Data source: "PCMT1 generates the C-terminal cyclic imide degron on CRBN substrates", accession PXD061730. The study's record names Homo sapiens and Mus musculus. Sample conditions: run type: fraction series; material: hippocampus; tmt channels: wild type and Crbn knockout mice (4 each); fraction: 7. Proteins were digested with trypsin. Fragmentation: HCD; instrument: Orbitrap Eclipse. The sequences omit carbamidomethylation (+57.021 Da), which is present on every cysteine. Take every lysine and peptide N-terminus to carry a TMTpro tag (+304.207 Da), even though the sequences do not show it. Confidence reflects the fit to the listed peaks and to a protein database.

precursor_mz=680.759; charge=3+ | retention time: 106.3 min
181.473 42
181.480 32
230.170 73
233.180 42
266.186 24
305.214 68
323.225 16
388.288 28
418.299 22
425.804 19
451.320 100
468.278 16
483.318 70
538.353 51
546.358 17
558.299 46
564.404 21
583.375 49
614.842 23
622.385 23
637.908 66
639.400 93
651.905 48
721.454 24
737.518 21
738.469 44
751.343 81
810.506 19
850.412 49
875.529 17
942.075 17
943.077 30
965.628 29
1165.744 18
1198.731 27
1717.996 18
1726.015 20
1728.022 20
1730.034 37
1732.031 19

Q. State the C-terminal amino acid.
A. The residue is lysine (K).

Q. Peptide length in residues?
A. It contains 10 residues.

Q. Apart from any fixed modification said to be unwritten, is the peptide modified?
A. Modifications to report: none.

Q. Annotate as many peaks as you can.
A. y1 = 451.320, y2 = 538.353, y3 = 639.400, y4 = 738.469, y5 = 875.529, b1 = 737.518, b2++ = 425.804, b3 = 965.628, b3++ = 483.318, b5 = 1165.744, b5++ = 583.375, b6++ = 651.905, intact tag = 305.214

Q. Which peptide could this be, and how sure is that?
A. KIDLSHVTSK (prob. 99%)

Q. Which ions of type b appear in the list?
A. b1, b2, b3, b5 and b6.